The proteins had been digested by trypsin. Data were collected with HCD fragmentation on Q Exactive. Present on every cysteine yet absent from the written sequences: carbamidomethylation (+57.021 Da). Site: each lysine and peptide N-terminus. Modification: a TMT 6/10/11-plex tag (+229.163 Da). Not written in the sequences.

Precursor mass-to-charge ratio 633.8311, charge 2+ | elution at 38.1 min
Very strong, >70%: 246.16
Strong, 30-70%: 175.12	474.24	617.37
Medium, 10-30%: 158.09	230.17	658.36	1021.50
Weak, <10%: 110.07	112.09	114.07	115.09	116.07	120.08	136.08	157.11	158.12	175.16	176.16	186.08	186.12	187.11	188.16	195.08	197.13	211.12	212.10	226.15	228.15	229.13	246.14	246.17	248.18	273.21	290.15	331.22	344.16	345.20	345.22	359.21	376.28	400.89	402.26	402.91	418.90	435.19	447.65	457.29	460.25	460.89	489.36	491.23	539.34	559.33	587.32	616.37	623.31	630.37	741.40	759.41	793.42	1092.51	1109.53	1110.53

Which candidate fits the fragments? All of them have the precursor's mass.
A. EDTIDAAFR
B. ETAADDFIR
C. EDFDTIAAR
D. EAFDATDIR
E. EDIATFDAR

EDIATFDAR, choice E. Looking at matched b and y ions, we get 5 for A, 3 for B, 6 for C, 2 for D and 9 for E.

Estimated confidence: confident
Identified fragments:
y2	246.16
y1	175.12
b2	474.24
tag ion	230.17
y1-NH3	158.09
b7	1021.50
b4	658.36
imm(F)	120.08
b3	587.32
y2-NH3	229.13
b1	359.21
a1	331.22
y7	793.42
imm(R-NH3)	112.09
b5-H2O	741.40
b5	759.41
a3	559.33
y2-H2O	228.15
y1-H2O	157.11
a4	630.37
y3-NH3	344.16
ATFD internal	435.19
y4-NH3	491.23